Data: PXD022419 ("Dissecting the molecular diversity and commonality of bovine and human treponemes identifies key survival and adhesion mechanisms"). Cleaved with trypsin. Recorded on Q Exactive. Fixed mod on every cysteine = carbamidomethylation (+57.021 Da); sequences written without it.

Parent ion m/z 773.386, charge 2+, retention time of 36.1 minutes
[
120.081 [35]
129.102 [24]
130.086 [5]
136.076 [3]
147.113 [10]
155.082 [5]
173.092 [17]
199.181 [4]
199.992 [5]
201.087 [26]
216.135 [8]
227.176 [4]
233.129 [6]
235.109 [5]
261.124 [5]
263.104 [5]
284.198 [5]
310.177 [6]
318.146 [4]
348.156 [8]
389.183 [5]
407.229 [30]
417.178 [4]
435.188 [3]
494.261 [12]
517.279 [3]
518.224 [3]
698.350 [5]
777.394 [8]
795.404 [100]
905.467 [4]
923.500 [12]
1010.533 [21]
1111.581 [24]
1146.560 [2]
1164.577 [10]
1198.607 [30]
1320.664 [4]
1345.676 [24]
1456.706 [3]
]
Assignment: AEFSTSKPGFSPYK, probability 0.99
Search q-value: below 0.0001
Peak labels:
* 795.404 = y7+
* 120.081 = immonium F
* 407.229 = y3+
* 1198.607 = y11+
* 201.087 = b2+
* 1111.581 = y10+
* 1345.676 = y12+
* 129.102 = y1-H2O+
* 1010.533 = y9+
* 173.092 = a2+
* 494.261 = y4+
* 923.500 = y8+
* 147.113 = y1+
* 777.394 = y7-H2O+
* 216.135 = internal SK
* 348.156 = b3+
* 233.129 = internal PY-CO
* 310.177 = y2+
* 235.109 = internal FS
* 698.350 = y6+
* 389.183 = internal PGFS
* 261.124 = internal PY
* 130.086 = y1-NH3+
* 155.082 = internal PG
* 417.178 = b4-H2O+
* 136.076 = immonium Y
* 435.188 = b4+
* 1456.706 = y13-H2O+
* 518.224 = b5-H2O+